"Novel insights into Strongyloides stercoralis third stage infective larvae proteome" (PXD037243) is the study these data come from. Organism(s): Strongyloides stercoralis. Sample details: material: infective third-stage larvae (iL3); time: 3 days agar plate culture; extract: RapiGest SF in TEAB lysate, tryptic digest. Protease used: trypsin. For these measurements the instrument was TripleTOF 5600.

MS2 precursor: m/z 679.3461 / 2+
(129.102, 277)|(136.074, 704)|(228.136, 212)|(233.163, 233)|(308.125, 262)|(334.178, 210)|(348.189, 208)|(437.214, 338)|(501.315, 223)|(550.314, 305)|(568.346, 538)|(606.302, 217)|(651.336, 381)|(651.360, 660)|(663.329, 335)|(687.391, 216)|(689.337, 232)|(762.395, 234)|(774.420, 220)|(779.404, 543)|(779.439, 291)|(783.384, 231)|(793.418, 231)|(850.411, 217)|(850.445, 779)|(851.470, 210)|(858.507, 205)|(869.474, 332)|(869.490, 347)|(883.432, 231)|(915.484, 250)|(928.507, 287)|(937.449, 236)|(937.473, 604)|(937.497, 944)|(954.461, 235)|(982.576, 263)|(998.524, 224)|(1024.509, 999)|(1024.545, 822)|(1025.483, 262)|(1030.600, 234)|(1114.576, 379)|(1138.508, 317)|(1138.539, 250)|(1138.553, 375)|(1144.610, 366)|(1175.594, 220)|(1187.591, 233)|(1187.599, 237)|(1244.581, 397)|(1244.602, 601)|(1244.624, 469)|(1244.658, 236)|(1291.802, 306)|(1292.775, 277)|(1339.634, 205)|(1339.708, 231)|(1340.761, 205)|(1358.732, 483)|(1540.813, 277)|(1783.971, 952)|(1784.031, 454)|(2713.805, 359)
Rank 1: IGYSSAQTLFDR
Posterior probability: 99%
Modified residues: none | Monoisotopic mass: 1356.6674 Da | Mass error: +7.6 ppm | Cleavages seen: 8 of 11 | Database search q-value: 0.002 | Stretches of unproven order: T8-L9, F10-R12
Peak identities: 136.074: imm(Y), 308.125: internal-GYS, 334.178: b(3), 437.214: y(3), 651.336: y(5), 689.337: b(7)-H2O, 779.404: y(6), 850.445: y(7), 937.473: y(8), 1024.509: y(9), 1187.591: y(10), 1244.581: y(11)